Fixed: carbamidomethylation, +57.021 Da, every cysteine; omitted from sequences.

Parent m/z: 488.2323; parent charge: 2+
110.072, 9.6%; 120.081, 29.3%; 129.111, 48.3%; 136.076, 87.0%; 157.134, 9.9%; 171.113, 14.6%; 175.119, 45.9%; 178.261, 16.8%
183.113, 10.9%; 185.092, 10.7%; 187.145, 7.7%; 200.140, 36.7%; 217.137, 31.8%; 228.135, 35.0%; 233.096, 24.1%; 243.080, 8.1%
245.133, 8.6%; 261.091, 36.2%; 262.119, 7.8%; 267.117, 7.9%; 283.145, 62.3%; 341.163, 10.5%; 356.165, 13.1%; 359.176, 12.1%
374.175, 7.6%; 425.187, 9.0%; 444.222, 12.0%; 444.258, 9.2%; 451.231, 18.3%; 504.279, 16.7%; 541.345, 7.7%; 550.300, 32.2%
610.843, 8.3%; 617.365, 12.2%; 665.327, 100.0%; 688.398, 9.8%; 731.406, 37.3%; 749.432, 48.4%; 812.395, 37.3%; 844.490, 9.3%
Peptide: YFDVFER
Certainty: almost certain, 99%
Monoisotopic mass: 974.4498 Da | Error: +0.3 ppm | Matched intensity: 43% | From protein: glutathione transferase (gstch1, Q2KDI2) | Protein positions: 165-171 | Species: Rhizobium etli | Precursor neutral mass: 974.450 Da
Matched peaks:
F immonium 120.081
Y immonium 136.076
y1 175.119
a2 283.145
y3 451.231
y4 550.300
y5 665.327
y6 812.395

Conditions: Sample source (organism): Rhizobium etli CFN 42. The enzyme used for digestion was trypsin. Fragmentation: HCD; instrument: LTQ.